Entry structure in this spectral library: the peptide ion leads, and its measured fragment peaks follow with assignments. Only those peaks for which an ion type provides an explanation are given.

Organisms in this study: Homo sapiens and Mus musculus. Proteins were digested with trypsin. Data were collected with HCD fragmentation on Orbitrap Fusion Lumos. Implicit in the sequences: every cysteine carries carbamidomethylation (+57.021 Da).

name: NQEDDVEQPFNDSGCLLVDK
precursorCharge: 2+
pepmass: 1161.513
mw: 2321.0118
peaks:
  1951.880: 5  # y17 iso1
  1950.862: 3  # y17
  1836.845: 3  # y16 iso1
  1835.835: 2  # y16
  1720.816: 6  # y15
  1622.752: 21  # y14 iso1
  1621.749: 17  # y14
  1604.729: 5  # y14-NH3
  1603.743: 4  # y14-H2O
  1492.708: 8  # y13
  1475.685: 23  # y13-NH3
  1474.698: 4  # y13-H2O
  1364.650: 100  # y12
  1347.620: 5  # y12-NH3
  1267.597: 4  # y11
  1120.531: 14  # y10
  1006.484: 10  # y9
  958.375: 8  # b8
  941.348: 6  # b8-NH3
  940.362: 3  # b8-H2O
  891.460: 15  # y8
  830.317: 12  # b7
  813.292: 4  # b7-NH3
  812.308: 3  # b7-H2O
  804.428: 9  # y7
  747.403: 2  # y6
  701.274: 14  # b6
  684.249: 9  # b6-NH3
  683.264: 5  # b6-H2O
  682.829: 2  # y12++
  673.279: 7  # a6
  602.206: 18  # b5
  587.375: 6  # y5
  585.179: 8  # b5-NH3
  584.196: 6  # b5-H2O
  488.163: 2  # QEDD internal
  487.178: 7  # b4
  474.292: 13  # y4
  474.198: 4  # PFND internal
  470.152: 5  # b4-NH3
  459.173: 5  # EDDV internal
  372.151: 13  # b3
  361.208: 14  # y3
  360.104: 3  # EDD internal
  359.172: 2  # PFN internal
  357.177: 2  # VEQ internal
  355.124: 6  # b3-NH3
  354.142: 2  # b3-H2O
  262.140: 16  # y2
  258.109: 3  # QE internal
  243.109: 24  # b2
  226.082: 11  # b2-NH3
  147.112: 3  # y1
Match probability: 99%

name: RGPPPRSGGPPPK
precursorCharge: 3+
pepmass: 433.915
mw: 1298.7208
peaks:
  845.440: 2  # b9-NH3
  543.810: 2  # y11++
  528.788: 5  # b11++
  480.262: 8  # b10++
  431.736: 100  # b9++
  394.219: 2  # b8-H2O++
  341.218: 4  # y3
  244.166: 4  # y2
  226.155: 2  # y2-H2O
  214.130: 1  # b2
  147.113: 4  # y1
Match probability: 99%